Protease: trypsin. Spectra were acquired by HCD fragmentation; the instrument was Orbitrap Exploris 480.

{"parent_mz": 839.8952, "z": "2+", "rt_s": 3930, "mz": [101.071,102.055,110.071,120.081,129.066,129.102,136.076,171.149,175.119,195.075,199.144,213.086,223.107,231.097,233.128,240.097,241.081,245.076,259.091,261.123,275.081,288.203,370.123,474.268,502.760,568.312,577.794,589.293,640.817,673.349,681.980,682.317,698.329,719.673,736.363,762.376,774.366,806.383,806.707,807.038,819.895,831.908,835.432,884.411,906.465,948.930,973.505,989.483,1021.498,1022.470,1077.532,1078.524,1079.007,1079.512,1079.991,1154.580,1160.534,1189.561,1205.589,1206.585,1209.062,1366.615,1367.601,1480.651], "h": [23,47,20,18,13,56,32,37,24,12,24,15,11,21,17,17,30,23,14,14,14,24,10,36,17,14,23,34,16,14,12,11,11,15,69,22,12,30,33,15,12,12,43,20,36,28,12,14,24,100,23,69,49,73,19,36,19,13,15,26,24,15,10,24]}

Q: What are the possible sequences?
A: VVNC(+57.02)QGN(+0.98)AVFDGELR [very high, 99%]

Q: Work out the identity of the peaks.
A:
- imm Q, 101.071
- imm E, 102.055
- imm F, 120.081
- a2+, 171.149
- y1+, 175.119
- b2+, 199.144
- y2+, 288.203
- y4+, 474.268
- y5+, 589.293
- y6+, 736.363
- y7+, 835.432
- y8+, 906.465
- y9+, 1021.498
- y10+, 1078.524
- y11-NH3+, 1189.561
- y11+, 1206.585
- y12+, 1366.615
- y13+, 1480.651